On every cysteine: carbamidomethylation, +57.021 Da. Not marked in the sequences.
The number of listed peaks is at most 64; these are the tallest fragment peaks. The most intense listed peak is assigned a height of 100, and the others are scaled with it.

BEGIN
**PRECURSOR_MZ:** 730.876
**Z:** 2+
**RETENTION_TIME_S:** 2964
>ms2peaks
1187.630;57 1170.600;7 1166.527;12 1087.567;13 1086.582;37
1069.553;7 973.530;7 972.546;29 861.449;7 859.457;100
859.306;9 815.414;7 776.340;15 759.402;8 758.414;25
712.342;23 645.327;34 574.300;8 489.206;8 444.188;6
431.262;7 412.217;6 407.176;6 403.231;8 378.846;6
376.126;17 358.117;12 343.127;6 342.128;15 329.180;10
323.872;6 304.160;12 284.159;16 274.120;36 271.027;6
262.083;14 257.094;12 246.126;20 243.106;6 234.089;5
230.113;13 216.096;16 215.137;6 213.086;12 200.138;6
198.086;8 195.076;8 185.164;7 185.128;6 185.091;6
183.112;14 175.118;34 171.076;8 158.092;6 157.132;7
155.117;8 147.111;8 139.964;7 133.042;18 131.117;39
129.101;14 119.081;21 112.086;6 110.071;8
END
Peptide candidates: {"ICTNITINQVER": 0.99}
PTMs: only the fixed ones
Elemental formula: C60H105N19O21S
Theoretical neutral mass: 1459.7453 Da
Explained intensity: 58%
Bond coverage: 9 of 11
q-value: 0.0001
Protein: Mercuric reductase (merA, A0A0K2GIB4)
Taxon: Nitrospira moscoviensis
Neutral mass: 1459.737 Da
Peak annotations:
imm. R-NH3 112.086
imm. C(cam) 133.042
y1-NH3 158.092
y1 175.118
internal TN-H2O 198.086
internal IT 215.137
internal TN 216.096
internal CT-CO 234.089
internal NQ 243.106
a2 246.126
internal CT 262.083
b2 274.120
y2 304.160
internal TNI 329.180
internal CTN-H2O 358.117
internal CTN 376.126
y3 403.231
b4 489.206
y5 645.327
y6 758.414
y7 859.457
y8 972.546
y9-NH3 1069.553
y9 1086.582
y10-NH3 1170.600
y10 1187.630

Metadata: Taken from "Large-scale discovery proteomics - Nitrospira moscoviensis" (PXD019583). In terms of species, the sample is from Nitrospira moscoviensis. The sample: run type: fraction series; strain: M-1; genome: NZ_CP011801.1; material: cells; medium: NOB mineral salts medium with nitrite; setting: membrane bioreactor, steady state; extract: soluble protein fraction, high pH reversed-phase fractionated; fraction: high pH fraction 4. Proteolysis: trypsin. Spectra from Q Exactive.